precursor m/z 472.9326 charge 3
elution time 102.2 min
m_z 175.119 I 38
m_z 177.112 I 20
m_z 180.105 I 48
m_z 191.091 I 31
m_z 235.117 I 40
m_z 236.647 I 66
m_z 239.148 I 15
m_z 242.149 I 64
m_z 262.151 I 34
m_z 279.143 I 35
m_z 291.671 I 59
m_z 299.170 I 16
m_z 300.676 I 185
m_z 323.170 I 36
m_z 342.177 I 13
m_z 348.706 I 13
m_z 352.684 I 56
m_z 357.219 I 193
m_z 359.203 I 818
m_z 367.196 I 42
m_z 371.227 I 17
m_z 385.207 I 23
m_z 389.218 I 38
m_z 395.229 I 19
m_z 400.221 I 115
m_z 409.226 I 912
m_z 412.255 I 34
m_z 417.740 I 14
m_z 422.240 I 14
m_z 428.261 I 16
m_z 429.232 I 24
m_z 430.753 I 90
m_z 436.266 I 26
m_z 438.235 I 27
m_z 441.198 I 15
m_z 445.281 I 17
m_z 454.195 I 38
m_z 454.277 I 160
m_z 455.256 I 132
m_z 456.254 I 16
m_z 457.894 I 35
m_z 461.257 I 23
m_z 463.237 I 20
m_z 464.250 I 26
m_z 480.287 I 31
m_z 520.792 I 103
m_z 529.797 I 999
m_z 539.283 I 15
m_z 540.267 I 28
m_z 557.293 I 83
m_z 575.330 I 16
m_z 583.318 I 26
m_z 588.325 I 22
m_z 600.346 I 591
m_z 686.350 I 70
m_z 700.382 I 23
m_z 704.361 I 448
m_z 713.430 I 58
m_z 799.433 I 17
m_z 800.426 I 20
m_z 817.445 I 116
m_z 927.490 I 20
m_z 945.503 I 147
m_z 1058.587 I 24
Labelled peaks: y1 +R 175.12; y2 +S 262.15; y3 +P 359.20; y3++ 180.11; y4++ +L 236.65; y5 +Q 600.35; y5++ 300.68; y6 +I 713.43; y6++ 357.22; y7++ +F 430.75; y8++ +V 480.29; y10++ +SE 588.33; b2 +QL 242.15; b5 +SEV 557.29; b6 +F 704.36; b7 +I 817.45; b8 +Q 945.50; b9 +L 1058.59; y3-NH3 342.18; y4-H2O 454.28; y4-NH3 455.26; y5-NH3 583.32; y5-H2O++ 291.67; y6-NH3++ 348.71; y7-NH3++ 422.24; b4-NH3 441.20; b5-H2O 539.28; b5-NH3 540.27; b6-H2O 686.35; b7-H2O 799.43; b7-NH3 800.43; b8-H2O 927.49; int. FIQ 389.22; int. LSEV 429.23
Likeliest peptide: QLSEVFIQLPSR
Assignment confidence: very high
Share of listed intensity explained: 57%
Cleavages seen: 9 of 11
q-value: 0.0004
Order taken from the database: Q1-L2, S3-E4

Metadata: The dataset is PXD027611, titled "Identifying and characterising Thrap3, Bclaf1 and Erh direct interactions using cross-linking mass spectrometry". The analysed material came from Mus musculus. Sample details: strain: mouse embryonic stem cells; material: nuclear extract; treatment: DSSO cross-linking; extract: anti-ARID1A immunoprecipitation, high-pH reversed-phase fractionated. Cleaved with trypsin. Fragmentation was carried out by CID, with Orbitrap Fusion Lumos as the instrument.